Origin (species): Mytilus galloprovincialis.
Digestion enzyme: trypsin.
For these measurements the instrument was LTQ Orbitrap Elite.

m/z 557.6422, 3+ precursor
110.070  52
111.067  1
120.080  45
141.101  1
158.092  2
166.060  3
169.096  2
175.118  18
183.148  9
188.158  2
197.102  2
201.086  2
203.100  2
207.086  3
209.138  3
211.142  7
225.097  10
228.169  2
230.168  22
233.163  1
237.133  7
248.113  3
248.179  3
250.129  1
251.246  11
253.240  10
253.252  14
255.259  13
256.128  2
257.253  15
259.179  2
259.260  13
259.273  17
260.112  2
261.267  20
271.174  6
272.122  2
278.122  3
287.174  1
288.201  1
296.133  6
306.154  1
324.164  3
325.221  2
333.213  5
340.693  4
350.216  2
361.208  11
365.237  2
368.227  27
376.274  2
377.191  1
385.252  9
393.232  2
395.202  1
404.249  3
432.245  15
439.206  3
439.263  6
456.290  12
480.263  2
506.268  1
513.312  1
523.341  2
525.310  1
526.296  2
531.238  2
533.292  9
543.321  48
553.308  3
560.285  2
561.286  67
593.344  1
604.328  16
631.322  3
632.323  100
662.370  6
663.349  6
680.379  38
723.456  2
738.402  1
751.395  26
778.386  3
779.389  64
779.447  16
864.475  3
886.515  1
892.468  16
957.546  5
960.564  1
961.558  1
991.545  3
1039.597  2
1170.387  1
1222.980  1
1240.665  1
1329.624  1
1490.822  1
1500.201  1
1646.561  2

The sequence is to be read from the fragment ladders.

Precursor: m/z 557.6422; charge: 3+; neutral mass: 1669.905 Da.

The y ions, taken from the C-terminus, build up from water plus a proton (19.018):
y1 175.118: +156.100 = R
y2 288.201: +113.083 = L/I
y3 385.252: +97.051 = P
y4 456.290: +71.038 = A
y5 543.321: +87.031 = S
y6 680.379: +137.058 = H
y7 779.447: +99.068 = V
y9 1039.597: +260.150 = a gap consistent with F + L/I
Between the last y ion and the whole peptide (MH+): 631.32 = an unresolved gap

Take a proton (1.007) as the start and read the b series from the N-terminus:
b1 361.208: +360.201 = M with the terminal +229.16
b2 432.245: +71.037 = A
b3 561.286: +129.041 = E
b4 632.323: +71.037 = A
b5 779.389: +147.066 = F
b6 892.468: +113.079 = L/I
b7 991.545: +99.077 = V

The assignment is (+229.16)-MAEAFIVHSAPIR, and calculation gives its mass as 1669.918 Da. Note that the steps do not separate L from I.

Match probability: 0.99
Fragment ions: 175.118 is y1 +R, 288.201 is y2 +I, 385.252 is y3 +P, 456.290 is y4 +A, 543.321 is y5 +S, 680.379 is y6 +H, 340.693 is y6 2+, 779.447 is y7 +V, 1039.597 is y9 +FI, 361.208 is b1 +(+229.16)-M, 432.245 is b2 +A, 561.286 is b3 +E, 632.323 is b4 +A, 779.389 is b5 +F, 892.468 is b6 +I, 991.545 is b7 +V, 158.092 is y1-NH3, 271.174 is y2-NH3, 368.227 is y3-NH3, 439.263 is y4-NH3, 525.310 is y5-H2O, 526.296 is y5-NH3, 662.370 is y6-H2O, 663.349 is y6-NH3, 333.213 is a1, 404.249 is a2, 533.292 is a3, 604.328 is a4, 751.395 is a5, 864.475 is a6, 141.101 is AP-CO internal, 169.096 is AP internal, 183.148 is PI-CO internal, 197.102 is HS-CO internal, 201.086 is AE internal, 207.086 is HS-H2O internal, 209.138 is VH-CO internal, 211.142 is PI internal, 225.097 is HS internal, 237.133 is VH internal, 256.128 is SAP internal, 272.122 is AEA internal, 278.122 is HSA-H2O internal, 296.133 is HSA internal, 306.154 is VHS-H2O internal, 324.164 is VHS internal, 350.216 is IVH internal, 395.202 is VHSA internal, 110.070 is H immonium, 120.080 is F immonium, 230.168 is intact tag